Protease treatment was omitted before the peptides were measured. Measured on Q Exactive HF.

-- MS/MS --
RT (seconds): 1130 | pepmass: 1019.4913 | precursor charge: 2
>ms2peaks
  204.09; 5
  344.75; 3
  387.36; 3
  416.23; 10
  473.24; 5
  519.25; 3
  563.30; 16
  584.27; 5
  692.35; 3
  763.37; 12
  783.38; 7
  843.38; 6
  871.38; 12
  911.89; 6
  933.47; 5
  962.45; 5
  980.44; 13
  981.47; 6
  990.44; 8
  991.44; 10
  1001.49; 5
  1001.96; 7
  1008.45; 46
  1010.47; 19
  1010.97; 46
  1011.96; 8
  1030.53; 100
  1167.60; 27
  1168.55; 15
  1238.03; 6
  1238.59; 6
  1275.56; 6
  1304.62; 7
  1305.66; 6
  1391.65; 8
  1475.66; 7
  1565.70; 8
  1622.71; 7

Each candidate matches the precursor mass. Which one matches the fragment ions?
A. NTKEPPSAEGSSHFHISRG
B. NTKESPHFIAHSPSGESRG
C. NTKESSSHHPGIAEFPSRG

Candidate C, NTKESSSHHPGIAEFPSRG. The counts of b and y ions that match are 4 for A, 5 for B and 18 for C.

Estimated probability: 0.99
Ions assigned:
mz,ion
416.23,y4
563.30,y5
692.35,y6
763.37,y7
933.47,y9
1030.53,y10
1167.60,y11
1304.62,y12
1391.65,y13
1565.70,y15
783.38,y15(2+)
962.45,y18(2+)
473.24,b4
871.38,b8
1008.45,b9
1275.56,b12
1475.66,b14
1622.71,b15
990.44,b9-H2O
991.44,b9-NH3
843.38,a8
980.44,a9
1010.47,precursor-H2O(2+)
1010.97,precursor-NH3(2+)